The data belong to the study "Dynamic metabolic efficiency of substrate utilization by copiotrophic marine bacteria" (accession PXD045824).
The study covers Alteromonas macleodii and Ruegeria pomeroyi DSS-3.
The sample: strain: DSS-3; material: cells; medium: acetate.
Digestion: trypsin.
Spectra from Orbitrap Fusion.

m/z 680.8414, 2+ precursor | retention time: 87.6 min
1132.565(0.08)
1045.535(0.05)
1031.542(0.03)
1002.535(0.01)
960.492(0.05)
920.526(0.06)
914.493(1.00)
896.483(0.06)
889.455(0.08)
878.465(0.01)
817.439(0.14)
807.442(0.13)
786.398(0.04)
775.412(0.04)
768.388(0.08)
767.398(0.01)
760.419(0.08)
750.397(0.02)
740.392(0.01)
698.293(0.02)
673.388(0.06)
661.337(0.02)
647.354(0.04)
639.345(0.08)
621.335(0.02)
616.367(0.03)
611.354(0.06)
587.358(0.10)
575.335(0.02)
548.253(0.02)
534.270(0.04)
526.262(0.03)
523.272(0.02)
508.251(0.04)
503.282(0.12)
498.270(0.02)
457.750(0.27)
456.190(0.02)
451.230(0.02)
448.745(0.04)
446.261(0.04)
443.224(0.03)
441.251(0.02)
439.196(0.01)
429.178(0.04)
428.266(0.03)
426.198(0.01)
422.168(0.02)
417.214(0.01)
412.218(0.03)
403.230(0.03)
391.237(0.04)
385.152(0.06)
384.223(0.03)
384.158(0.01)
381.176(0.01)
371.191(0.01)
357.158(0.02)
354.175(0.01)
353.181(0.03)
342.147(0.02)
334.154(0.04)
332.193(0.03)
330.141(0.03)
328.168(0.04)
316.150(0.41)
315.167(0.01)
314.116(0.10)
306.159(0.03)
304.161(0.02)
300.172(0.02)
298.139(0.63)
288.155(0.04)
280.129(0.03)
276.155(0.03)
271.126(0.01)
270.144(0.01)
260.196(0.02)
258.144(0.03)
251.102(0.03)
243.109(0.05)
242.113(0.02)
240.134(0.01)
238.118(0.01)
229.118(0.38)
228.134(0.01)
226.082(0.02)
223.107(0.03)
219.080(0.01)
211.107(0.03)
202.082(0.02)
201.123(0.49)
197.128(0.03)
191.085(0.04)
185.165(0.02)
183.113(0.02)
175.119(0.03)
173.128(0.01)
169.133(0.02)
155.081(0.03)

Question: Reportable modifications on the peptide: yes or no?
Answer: None.

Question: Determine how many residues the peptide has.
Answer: The peptide is 14 residues long.

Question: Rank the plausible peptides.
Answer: DLSMPGSGLGGIEK (0.99)

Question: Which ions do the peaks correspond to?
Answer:
- y10, 914.49
- b3-H2O, 298.14
- a2, 201.12
- b3, 316.15
- b2, 229.12
- y10^2, 457.75
- y9, 817.44
- y5, 503.28
- y12, 1132.57
- y8, 760.42
- y10-H2O, 896.48
- y7, 673.39
- y11, 1045.54
- y4, 446.26
- a3, 288.16
- int SM-CO, 191.09
- y10-H2O^2, 448.75
- b4-H2O, 429.18
- y2, 276.16
- int PGSGL, 412.22
- b2-H2O, 211.11
- y2-H2O, 258.14
- int PG, 155.08
- y6, 616.37
- y11^2, 523.27
- int PGS, 242.11
- int GSG, 202.08
- int GLG, 228.13
- int SM, 219.08
- int GSGL, 315.17

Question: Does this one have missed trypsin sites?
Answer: None.

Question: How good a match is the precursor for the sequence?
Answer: That is an error of -1.6 ppm, since the calculated m/z is 680.8425.